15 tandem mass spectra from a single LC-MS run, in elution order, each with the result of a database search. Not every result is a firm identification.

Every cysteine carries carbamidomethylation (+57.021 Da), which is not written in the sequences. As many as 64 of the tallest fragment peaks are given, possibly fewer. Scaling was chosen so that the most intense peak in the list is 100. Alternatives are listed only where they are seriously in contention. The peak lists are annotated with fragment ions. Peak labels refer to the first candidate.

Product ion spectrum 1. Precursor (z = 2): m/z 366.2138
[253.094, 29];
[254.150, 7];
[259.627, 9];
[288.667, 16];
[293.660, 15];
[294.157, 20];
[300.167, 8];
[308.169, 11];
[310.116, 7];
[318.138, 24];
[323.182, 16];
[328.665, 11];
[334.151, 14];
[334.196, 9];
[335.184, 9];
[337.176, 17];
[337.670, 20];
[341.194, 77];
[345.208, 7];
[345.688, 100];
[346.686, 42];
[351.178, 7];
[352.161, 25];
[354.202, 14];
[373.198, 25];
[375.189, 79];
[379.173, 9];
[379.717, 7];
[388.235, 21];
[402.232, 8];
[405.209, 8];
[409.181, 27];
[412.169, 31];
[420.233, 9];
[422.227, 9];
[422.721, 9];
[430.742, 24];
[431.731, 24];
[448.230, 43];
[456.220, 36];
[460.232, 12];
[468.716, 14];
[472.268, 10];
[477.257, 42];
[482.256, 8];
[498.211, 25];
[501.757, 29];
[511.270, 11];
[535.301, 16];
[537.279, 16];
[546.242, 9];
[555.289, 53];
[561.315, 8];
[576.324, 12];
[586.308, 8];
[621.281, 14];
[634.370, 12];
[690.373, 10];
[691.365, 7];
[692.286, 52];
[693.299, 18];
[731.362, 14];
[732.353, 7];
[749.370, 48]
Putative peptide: unknown
Seems to contain ions of: NKPHVNIGTIGHVDHGK [z=5] - y3 341.194, y4 456.220, b4 477.257, y5 555.289, b5 576.324, y7 749.370

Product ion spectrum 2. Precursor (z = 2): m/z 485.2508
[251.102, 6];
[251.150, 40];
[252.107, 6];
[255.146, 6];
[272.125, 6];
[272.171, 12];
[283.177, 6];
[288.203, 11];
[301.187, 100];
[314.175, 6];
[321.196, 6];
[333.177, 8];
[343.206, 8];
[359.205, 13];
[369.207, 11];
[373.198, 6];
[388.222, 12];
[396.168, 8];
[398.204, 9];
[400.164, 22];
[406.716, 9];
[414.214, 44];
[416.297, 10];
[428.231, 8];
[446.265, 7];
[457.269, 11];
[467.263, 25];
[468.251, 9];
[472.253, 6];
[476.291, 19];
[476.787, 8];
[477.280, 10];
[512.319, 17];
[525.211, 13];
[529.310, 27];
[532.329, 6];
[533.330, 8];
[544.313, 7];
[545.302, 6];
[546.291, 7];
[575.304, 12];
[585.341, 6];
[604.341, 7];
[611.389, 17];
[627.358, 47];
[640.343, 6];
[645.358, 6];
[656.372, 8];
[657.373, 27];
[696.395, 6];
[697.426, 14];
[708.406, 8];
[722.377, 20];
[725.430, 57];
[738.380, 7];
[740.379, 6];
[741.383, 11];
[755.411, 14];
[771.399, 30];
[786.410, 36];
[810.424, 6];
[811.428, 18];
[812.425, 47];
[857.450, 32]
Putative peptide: unknown

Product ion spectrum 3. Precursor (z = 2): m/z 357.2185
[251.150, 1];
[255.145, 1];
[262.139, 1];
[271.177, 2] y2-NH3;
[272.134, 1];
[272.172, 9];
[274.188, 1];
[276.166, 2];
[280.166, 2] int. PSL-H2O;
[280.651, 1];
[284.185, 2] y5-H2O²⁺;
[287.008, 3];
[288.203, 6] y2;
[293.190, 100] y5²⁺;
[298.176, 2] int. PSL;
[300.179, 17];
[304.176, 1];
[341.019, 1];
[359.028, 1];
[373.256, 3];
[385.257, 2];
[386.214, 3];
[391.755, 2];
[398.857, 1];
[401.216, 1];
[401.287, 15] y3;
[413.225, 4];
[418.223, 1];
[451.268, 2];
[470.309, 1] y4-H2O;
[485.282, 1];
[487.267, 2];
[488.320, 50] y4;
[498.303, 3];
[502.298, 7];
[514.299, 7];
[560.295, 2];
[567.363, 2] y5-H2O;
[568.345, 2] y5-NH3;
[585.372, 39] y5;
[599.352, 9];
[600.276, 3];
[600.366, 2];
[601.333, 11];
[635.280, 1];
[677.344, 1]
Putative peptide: GAPSLIR (85%)

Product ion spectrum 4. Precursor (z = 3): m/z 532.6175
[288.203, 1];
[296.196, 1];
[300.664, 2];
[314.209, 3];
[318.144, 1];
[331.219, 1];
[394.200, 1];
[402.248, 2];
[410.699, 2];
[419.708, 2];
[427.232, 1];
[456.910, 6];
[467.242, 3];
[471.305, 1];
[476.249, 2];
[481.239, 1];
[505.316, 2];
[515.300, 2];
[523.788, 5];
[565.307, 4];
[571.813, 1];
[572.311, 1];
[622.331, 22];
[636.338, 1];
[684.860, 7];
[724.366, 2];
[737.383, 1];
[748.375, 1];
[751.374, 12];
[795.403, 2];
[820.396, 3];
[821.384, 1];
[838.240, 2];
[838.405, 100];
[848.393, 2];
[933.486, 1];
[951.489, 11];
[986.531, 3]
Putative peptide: unknown

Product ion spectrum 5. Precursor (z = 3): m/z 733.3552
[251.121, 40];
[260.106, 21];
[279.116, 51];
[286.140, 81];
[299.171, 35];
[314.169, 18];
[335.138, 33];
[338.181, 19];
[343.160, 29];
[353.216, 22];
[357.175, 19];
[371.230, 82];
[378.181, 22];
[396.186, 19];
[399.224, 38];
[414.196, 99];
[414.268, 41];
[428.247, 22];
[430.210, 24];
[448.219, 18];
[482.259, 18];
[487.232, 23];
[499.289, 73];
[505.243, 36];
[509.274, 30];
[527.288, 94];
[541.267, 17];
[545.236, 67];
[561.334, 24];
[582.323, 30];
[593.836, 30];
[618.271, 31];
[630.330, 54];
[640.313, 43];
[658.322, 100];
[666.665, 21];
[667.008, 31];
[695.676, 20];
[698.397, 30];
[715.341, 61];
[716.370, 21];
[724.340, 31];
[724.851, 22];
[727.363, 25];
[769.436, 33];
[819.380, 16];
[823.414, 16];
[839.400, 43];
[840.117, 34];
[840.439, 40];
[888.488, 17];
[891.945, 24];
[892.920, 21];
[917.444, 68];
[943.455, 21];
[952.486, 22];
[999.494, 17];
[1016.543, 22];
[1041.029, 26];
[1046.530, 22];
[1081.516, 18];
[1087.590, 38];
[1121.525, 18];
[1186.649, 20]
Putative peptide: unknown
Seems to contain ions of: LSSQHSQALEANYAHFPGLK [z=3] - y4 414.268, y6 698.397, y7 769.436, b8 839.400, b9 952.486

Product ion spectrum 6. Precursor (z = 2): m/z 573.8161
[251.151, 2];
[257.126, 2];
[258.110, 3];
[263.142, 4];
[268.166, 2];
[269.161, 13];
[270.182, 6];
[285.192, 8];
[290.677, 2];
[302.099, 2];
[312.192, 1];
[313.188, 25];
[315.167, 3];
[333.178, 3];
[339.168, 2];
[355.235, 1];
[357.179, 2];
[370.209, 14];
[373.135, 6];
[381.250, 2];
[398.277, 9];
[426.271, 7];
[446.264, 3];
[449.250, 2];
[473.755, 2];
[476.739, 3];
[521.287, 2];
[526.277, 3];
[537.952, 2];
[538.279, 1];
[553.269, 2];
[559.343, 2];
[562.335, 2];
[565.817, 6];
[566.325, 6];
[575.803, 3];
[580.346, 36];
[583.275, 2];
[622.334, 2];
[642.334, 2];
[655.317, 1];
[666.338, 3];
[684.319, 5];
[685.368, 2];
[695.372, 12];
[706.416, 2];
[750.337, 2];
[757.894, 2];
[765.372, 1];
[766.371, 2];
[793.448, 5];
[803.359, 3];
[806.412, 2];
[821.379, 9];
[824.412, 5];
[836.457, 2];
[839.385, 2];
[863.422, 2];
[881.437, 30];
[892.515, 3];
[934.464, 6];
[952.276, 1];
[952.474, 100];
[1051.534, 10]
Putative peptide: none found

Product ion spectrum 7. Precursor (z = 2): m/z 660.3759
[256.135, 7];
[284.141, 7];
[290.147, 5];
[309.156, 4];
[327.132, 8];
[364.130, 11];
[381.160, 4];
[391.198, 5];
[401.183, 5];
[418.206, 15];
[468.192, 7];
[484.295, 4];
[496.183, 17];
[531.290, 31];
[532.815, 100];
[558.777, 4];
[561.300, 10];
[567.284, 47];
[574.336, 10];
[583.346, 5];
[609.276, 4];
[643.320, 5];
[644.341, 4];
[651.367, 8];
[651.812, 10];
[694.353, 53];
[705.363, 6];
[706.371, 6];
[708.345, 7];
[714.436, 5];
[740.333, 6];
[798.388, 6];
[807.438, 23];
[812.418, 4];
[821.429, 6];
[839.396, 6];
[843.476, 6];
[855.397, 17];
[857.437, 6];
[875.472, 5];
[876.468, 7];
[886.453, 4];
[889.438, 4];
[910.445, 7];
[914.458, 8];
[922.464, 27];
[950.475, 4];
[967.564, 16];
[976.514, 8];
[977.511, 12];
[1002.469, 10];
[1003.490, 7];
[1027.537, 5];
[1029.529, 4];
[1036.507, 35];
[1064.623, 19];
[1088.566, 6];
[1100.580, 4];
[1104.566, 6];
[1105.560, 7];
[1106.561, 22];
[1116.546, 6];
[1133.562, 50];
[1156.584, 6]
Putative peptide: unknown

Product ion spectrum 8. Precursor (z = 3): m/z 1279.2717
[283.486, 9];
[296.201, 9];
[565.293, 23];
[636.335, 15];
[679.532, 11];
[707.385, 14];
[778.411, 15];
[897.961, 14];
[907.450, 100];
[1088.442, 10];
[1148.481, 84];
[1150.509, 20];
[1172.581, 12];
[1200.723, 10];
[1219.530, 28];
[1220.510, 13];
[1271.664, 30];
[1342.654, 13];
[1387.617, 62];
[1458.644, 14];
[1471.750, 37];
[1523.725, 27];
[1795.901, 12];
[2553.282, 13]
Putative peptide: unidentified

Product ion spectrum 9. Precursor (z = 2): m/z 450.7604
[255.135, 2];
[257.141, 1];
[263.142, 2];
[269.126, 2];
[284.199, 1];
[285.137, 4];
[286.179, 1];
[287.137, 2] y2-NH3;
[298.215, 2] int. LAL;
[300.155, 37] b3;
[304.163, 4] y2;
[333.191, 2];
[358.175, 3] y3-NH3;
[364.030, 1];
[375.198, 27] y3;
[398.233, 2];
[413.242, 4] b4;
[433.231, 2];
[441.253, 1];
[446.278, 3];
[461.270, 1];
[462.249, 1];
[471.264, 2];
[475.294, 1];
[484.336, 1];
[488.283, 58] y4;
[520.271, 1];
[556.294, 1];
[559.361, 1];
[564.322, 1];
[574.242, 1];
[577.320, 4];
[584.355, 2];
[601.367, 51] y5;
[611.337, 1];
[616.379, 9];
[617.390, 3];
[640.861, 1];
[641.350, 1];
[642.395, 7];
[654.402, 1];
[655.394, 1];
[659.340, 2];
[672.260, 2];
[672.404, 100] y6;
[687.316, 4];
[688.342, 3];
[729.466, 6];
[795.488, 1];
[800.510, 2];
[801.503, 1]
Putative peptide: DLALLAER (95%)

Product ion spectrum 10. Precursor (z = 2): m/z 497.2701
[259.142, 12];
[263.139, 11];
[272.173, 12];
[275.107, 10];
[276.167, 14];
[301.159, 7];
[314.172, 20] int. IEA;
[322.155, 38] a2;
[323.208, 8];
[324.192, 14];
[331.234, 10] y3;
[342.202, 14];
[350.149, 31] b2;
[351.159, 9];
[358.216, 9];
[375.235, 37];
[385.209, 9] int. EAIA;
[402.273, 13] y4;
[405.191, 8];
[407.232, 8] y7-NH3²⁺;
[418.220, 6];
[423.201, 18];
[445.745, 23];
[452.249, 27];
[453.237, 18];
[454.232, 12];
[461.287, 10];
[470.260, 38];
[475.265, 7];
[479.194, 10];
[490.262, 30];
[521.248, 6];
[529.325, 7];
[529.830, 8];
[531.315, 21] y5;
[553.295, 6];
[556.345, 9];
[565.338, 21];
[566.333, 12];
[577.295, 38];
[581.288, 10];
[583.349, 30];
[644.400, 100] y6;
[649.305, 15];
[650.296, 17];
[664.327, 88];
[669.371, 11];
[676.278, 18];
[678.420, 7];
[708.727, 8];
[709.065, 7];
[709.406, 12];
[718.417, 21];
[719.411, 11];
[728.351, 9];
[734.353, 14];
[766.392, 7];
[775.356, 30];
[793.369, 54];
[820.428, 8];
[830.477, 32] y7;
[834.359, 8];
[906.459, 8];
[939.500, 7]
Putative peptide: YWIEAIAK (70%)
Another precursor seems to contribute: QIVEILESSDVTR [z=3] - y2 276.167, y3 375.235, b4 470.260, y4 490.262, y5 577.295, b5 583.349, y6 664.327, y7 793.369, y8 906.459

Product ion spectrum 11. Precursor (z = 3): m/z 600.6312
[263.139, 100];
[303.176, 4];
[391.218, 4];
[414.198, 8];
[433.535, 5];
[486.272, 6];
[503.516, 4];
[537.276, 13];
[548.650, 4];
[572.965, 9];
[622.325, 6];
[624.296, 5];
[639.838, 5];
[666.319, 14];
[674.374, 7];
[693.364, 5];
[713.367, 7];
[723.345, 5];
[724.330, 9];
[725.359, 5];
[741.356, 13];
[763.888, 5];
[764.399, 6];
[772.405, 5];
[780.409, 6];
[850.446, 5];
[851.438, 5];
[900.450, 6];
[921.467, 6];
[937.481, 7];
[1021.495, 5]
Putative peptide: not identified

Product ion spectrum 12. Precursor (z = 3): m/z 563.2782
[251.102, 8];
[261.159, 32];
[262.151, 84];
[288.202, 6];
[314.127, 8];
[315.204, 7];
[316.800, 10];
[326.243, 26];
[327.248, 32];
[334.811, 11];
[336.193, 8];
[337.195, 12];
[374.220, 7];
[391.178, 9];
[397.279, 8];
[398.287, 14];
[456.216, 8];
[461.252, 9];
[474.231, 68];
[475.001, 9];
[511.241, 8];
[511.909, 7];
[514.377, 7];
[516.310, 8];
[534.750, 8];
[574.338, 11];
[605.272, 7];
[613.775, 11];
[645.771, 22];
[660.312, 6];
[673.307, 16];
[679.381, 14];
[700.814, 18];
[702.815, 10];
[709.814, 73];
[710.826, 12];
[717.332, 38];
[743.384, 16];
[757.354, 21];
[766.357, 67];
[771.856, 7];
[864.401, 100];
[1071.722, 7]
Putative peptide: no reliable match

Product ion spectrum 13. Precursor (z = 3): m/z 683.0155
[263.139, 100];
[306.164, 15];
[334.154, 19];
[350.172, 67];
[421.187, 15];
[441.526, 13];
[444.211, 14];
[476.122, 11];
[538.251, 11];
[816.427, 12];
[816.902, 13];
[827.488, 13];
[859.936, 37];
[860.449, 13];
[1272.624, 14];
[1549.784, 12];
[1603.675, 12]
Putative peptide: no peptide assigned

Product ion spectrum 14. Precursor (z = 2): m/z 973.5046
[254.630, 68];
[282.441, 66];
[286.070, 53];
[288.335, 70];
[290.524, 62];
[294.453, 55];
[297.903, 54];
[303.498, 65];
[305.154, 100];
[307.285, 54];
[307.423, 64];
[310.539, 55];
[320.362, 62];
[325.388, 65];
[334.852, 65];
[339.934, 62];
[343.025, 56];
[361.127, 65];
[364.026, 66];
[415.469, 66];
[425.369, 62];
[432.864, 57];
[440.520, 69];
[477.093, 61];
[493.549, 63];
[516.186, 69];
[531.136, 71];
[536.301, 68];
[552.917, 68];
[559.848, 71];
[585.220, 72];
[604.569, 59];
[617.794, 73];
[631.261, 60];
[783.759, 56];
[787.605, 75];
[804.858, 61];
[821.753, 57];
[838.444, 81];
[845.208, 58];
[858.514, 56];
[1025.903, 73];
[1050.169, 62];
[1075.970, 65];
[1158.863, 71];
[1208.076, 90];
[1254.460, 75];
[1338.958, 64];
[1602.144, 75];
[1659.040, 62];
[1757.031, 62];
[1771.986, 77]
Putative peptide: none found

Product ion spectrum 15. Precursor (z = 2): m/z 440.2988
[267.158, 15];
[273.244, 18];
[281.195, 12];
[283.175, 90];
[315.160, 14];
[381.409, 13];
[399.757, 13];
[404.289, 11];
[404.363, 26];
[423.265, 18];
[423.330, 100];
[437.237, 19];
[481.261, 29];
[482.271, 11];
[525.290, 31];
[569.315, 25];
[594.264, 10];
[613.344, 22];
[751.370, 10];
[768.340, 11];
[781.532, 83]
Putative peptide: no peptide assigned

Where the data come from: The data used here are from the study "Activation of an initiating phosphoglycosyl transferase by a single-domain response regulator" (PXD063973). The biological source of the sample is Myxococcus xanthus DK 1622. Experimental condition: strain: DK1622 background; material: cells. Digestion protease: trypsin. Instrument = Orbitrap Exploris 480; fragmentation = HCD.